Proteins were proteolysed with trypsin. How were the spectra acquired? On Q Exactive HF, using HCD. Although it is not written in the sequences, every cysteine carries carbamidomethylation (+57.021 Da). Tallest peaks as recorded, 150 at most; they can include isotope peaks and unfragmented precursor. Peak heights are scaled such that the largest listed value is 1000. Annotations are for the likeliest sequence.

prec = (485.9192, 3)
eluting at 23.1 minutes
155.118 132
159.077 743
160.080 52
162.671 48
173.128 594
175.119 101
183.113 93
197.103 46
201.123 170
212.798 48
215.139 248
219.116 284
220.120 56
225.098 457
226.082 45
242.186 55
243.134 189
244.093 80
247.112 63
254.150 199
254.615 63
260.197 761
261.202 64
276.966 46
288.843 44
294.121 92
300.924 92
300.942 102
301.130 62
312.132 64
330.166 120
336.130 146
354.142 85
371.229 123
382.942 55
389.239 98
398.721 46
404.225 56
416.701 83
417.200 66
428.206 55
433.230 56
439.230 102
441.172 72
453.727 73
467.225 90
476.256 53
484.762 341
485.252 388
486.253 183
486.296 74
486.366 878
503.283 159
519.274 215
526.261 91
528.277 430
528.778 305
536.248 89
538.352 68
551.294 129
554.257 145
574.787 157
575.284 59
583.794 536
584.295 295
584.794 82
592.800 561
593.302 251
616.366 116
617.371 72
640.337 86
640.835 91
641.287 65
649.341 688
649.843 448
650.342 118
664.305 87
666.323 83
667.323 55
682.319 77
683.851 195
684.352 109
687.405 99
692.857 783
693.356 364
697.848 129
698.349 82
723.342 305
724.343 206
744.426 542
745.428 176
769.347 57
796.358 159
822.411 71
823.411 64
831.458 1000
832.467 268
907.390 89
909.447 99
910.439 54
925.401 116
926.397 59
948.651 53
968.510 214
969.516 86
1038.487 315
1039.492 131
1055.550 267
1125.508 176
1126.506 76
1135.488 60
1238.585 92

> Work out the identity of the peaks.
159.08: b2, 160.08: b2 iso1, 173.13: int. SL-CO, 183.11: int. SL-H2O, 197.10: int. SH-CO, 201.12: int. SL, 215.14: int. LE-CO, 225.10: int. SH, 226.08: int. NE-H2O, 242.19: y2-H2O, 243.13: int. LE, 244.09: int. NE, 254.15: b3-H2O, 260.20: y2, 261.20: y2 iso1, 294.12: int. SHS-H2O, 312.13: int. SHS, 330.17: int. SLE, 336.13: int. ESH-H2O, 354.14: int. ESH, 371.23: y3-H2O, 389.24: y3, 417.20: int. SLES, 433.23: y12^3+, 441.17: int. ESHS, 467.23: int. LESH, 503.28: y4, 519.27: y10-H2O^2+, 528.28: y10^2+, 528.78: y10^2+ iso1, 583.79: y11-H2O^2+, 584.30: y11-H2O^2+ iso1, 584.79: y11-H2O^2+ iso2, 592.80: y11^2+, 593.30: y11^2+ iso1, 616.37: y5, 617.37: y5 iso1, 640.34: y12-H2O^2+, 640.84: y12-H2O^2+ iso1, 649.34: y12^2+, 649.84: y12^2+ iso1, 650.34: y12^2+ iso2, 683.85: y13-H2O^2+, 684.35: y13-H2O^2+ iso1, 687.41: y6, 692.86: y13^2+, 693.36: y13^2+ iso1, 744.43: y7, 745.43: y7 iso1, 769.35: b8, 831.46: y8, 832.47: y8 iso1, 968.51: y9, 969.52: y9 iso1, 1055.55: y10

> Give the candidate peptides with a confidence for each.
ASLESHSGALNEIK, confident, 99%